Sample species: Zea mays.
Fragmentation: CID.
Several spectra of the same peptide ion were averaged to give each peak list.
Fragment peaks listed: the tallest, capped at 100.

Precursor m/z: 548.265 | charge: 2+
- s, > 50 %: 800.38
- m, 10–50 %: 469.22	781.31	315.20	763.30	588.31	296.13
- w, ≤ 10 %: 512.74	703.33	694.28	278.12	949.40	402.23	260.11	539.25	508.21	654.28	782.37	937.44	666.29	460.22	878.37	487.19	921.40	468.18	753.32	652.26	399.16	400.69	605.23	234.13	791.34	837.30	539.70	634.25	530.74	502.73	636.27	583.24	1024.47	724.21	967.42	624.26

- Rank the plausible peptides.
  #1 ASHPDWSPAK	0.99

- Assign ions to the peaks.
  - y3, 315.20
- y4, 402.23
- y5, 588.31
- y6, 703.33
- y7, 800.38
- y7²⁺, 400.69
- y8, 937.44
- y8²⁺, 469.22
- y9, 1024.47
- y9²⁺, 512.74
- b3, 296.13
- b5, 508.21
- b6, 694.28
- b7, 781.31
- b8, 878.37
- b9, 949.40
- y7-H2O, 782.37
- y8-H2O²⁺, 460.22
- b3-H2O, 278.12
- b7-H2O, 763.30
- a6, 666.29
- a7, 753.32
- a9, 921.40
- parent-H2O²⁺, 539.25
- internal PDW, 399.16
- internal PDWSP, 583.24
- internal PDWSPA, 654.28

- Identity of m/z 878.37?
  m/z 878.37 is due to b8, that is, the first 8 residues (ASHPDWSP), charge 1+.

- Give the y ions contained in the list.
  y3, y4, y5, y6, y7, y8 and y9.

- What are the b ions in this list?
  b3, b5, b6, b7, b8 and b9.